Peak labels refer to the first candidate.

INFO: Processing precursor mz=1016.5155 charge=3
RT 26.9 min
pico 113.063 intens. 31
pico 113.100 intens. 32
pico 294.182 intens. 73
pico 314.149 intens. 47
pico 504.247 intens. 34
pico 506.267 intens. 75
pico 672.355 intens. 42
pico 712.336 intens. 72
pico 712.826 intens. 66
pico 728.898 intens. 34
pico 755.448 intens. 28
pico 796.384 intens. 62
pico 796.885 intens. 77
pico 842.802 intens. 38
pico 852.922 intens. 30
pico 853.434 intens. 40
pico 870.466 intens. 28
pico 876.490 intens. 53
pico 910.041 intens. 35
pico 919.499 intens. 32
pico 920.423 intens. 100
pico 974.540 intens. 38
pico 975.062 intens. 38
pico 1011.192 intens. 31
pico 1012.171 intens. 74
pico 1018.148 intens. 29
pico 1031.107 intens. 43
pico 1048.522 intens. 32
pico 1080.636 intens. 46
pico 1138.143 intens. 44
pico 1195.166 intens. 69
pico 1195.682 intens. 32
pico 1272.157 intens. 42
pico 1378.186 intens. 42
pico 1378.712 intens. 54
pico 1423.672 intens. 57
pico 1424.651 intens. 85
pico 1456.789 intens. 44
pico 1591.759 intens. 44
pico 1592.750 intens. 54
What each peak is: {"294.18": "y2", "506.27": "y4", "920.42": "y8", "1048.52": "y9", "1423.67": "y12", "712.34": "y12^2", "1591.76": "y14", "796.38": "y14^2", "852.92": "y15^2", "314.15": "b4", "755.45": "b8", "870.47": "b9", "672.36": "b13^2", "1456.79": "b14", "728.90": "b14^2", "853.43": "b9-NH3", "504.25": "internal-PYDK", "796.89": "y14^2 iso1", "1592.75": "y14 iso1"}
Possible peptides:
* AGGQVTKLDKVMDLPAPYDKPGMEPDFK [90%]
Modifications: none
Chemical formula: C136H215N33O42S2
Calculated mass: 3046.5144 Da
Error: +3.4 ppm
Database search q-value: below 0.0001
Protein: 4Fe-4S ferredoxin-type, iron-sulphur binding domain protein (DEACI_2849, A0A8S0XC87)
Residues: 15-42
Taxon: Acididesulfobacillus acetoxydans
Measured neutral mass: 3046.525 Da

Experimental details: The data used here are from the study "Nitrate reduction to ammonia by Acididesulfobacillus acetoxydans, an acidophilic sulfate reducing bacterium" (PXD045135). Taxon: Acididesulfobacillus acetoxydans. Conditions of this sample: strain: DSM 29876; material: cells; medium: anoxic basal medium with glycerol and yeast extract; time: mid-exponential phase; treatment: sulfate as electron acceptor (20 mM sulfate). The proteins had been digested by trypsin. The instrument in this experiment was Orbitrap Exploris 480; ions were fragmented by HCD.